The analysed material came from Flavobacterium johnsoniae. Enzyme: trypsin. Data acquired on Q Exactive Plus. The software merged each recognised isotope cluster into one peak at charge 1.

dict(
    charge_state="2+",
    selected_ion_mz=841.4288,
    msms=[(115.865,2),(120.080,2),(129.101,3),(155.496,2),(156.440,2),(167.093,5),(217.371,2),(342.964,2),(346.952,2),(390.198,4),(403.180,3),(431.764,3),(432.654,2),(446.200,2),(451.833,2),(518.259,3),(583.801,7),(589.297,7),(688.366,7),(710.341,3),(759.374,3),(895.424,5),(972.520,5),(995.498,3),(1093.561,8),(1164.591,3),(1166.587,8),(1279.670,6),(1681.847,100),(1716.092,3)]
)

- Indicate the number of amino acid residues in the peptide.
  A total of 15 residues.

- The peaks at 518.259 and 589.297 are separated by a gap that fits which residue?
  A gap of 71.038 fits alanine (A), residue mass 71.037.

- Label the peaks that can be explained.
  y3 at 390.20, y4 at 518.26, y5 at 589.30, y6 at 688.37, y9 at 972.52, y10 at 1166.59, y10^2+ at 583.80, y11 at 1279.67, b4 at 403.18, b6 at 710.34, b8 at 895.42, b10 at 1093.56, b11 at 1164.59, y1-18 at 129.10, b14-18^2+ at 759.37, precursor at 1681.85

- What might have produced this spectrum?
  LSSDLH(+57.02)NAVVAQNEK [0.90]

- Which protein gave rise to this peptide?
  Peptidase family M28 (SAMN05444388_102191, A0A1M5IP66), residues 238 to 252 (shared; other genes: 1).

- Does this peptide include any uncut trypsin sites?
  None were missed.

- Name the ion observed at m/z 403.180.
  m/z 403.180 is labelled b4, which refers to the first 4 residues (LSSD), charge 1+.